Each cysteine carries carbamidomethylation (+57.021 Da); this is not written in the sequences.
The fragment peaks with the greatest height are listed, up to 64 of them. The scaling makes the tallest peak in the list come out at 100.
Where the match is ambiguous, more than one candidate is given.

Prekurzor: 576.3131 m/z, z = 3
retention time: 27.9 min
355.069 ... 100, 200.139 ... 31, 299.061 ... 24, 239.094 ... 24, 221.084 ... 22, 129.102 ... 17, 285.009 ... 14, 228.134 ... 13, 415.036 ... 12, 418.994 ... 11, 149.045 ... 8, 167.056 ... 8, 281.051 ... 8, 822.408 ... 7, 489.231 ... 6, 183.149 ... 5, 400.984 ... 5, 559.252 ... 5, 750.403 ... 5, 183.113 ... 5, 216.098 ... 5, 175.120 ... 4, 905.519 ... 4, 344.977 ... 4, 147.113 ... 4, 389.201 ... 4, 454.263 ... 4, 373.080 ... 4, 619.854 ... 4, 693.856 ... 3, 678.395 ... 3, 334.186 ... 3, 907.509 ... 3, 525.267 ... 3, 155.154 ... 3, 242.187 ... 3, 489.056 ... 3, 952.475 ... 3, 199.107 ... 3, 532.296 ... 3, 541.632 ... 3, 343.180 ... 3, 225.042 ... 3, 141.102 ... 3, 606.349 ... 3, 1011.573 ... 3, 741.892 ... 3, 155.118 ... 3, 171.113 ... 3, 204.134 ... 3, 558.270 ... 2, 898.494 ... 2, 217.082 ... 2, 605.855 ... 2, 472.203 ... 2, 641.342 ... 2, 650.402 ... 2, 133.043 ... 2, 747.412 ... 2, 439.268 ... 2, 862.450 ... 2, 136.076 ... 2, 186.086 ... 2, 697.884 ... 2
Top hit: NIIKLEGHPVHPTGQS
Reliability: good, 90%
Chemical formula: C76H123N23O23 | Monoisotopic mass: 1725.9162 Da | Share of listed intensity explained: 19% | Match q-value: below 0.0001 | Protein match: Cofilin 1 (non-muscle), like (cfl1l, A0A8P4KJX5) | Position in protein: 149-164 | Taxon: Dicentrarchus labrax | Measured neutral mass: 1725.917 Da | Residues whose order the peaks leave open: N1-I2, K4-H8, P9-H11, P12-G14, Q15-S16
Annotated peaks:
200.139 → a2
216.098 → y2-H2O
217.082 → y2-NH3
228.134 → b2
472.203 → y5-NH3
489.231 → y5
619.854 → b11 2+
693.856 → y13 2+
741.892 → y14-NH3 2+
747.412 → b14 2+
750.403 → y14 2+
822.408 → y8
905.519 → b8

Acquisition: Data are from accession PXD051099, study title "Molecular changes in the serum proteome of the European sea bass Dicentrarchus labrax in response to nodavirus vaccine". Taxonomy: Dicentrarchus labrax. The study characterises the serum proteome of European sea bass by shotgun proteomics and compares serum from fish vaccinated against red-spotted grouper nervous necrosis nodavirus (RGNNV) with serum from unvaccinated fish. Sample conditions: material: blood serum. Enzymatic digestion was performed using trypsin. Mass spectrometer used: Orbitrap Exploris 480.